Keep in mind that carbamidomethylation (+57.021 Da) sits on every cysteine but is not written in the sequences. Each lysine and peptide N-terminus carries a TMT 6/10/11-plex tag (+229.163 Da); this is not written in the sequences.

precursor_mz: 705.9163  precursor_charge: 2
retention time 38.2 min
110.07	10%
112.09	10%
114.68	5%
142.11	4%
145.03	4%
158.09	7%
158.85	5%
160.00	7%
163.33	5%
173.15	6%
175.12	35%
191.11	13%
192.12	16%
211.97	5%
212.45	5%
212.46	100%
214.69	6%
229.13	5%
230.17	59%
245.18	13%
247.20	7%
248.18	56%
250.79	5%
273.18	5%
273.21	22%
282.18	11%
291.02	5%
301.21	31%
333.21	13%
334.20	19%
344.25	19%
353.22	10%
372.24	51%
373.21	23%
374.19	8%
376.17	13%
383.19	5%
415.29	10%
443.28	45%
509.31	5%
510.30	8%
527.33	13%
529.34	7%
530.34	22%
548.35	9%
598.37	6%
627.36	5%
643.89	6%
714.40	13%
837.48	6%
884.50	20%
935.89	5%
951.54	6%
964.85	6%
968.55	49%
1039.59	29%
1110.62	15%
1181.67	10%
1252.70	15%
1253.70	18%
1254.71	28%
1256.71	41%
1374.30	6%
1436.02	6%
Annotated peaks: 175.12 = y1; 527.33 = y5; 598.37 = y6; 968.55 = y10; 1039.59 = y11; 1110.62 = y12; 301.21 = b1; 372.24 = b2; 443.28 = b3; 627.36 = b5; 714.40 = b6; 884.50 = b8; 158.09 = y1-NH3; 229.13 = y2-NH3; 510.30 = y5-NH3; 273.21 = a1; 344.25 = a2; 415.29 = a3; 282.18 = int APL; 353.22 = int APLA; 112.09 = Imm-R-NH3; 230.17 = intact tag
Rank 1: AAAPSSVAPLAAR [secure, 99%]
Modifications: only the fixed ones
Elemental formula: C59[13C]4H108N17[15N]O18
Calculated monoisotopic mass: 1409.8194 Da
Bonds covered: 8 of 12
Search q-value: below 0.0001
Source protein: Uncharacterized protein (Synpcc7942_2469, Q31KC0)
Location: 2-14
Organism: Synechococcus elongatus

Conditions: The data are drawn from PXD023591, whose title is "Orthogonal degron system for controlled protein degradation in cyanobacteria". Species of origin: Synechococcus elongatus PCC 7942 = FACHB-805. Sample details: strain: PCC 7942; method: TMT labelling, nanoLC-MS/MS Q Exactive HF-X, HCD DDA; mixed conditions: uninduced, 2 h induced, 4 h induced degron system (3 replicates each). Protein digestion was performed with trypsin.